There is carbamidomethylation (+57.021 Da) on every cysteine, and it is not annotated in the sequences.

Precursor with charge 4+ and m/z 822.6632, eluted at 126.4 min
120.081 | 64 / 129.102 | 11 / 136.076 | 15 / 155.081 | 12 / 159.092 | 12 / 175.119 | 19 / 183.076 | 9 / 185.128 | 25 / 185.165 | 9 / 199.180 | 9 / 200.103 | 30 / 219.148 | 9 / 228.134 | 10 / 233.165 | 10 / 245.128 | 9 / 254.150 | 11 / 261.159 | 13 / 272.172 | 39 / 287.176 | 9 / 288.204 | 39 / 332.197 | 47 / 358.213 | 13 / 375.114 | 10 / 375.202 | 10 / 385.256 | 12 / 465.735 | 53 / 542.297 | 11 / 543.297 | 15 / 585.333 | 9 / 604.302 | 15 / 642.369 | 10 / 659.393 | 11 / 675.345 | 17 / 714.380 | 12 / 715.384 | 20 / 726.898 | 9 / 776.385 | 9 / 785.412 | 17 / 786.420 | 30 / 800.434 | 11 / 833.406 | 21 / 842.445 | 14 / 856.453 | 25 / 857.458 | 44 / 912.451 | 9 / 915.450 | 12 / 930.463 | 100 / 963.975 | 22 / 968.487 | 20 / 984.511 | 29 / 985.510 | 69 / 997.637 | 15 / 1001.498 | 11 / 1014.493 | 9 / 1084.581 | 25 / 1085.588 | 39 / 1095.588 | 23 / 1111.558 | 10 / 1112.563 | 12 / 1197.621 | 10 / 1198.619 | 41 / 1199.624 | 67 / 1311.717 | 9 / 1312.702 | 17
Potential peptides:
1. AQLSQGTRPGVPFLFLEASDGDAPGTANSDLR, probable, 90%
Elemental formula: C142H223N41O49
Calculated mass: 3286.6218 Da
Error: +0.6 ppm
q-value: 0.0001
Protein match: Cadherin-16 (Cdh16, O88338)
Position in protein: 135-166
Precursor neutral mass: 3286.624 Da
Residues whose order the peaks leave open: A1-Q2, L3-R8, P9-V11, P12-L14, L16-D22, N28-D30
Fragment matches: 175.119 = y(1) | 288.204 = y(2) | 604.302 = y(5) | 675.345 = y(6) | 776.385 = y(7) | 833.406 = y(8) | 930.463 = y(9) | 465.735 = y(9)^2 | 1001.498 = y(10) | 200.103 = b(2) | 842.445 = b(8) | 1095.588 = b(11) | 726.898 = b(14)^2 | 800.434 = b(15)^2 | 912.451 = y(9)-18 | 183.076 = b(2)-17 | 254.150 = internal PGV | 358.213 = internal PFL | 375.114 = internal SDGD | 120.081 = F immonium
Probable second peptide in the scan: LAFLNVQAAEEALPR [z=2] - 185.128 = b(2) | 272.172 = y(2) | 332.197 = b(3) | 385.256 = y(3) | 585.333 = y(5) | 714.380 = y(6) | 785.412 = y(7) | 856.453 = y(8) | 984.511 = y(9) | 1197.621 = y(11)

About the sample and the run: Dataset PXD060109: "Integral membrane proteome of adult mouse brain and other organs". The sample was taken from Mus musculus. Recorded for this sample: genotype: wild type; material: kidney; extract: integral membrane fraction (carbonate-extracted); time: adult. Proteins were cut into peptides with trypsin.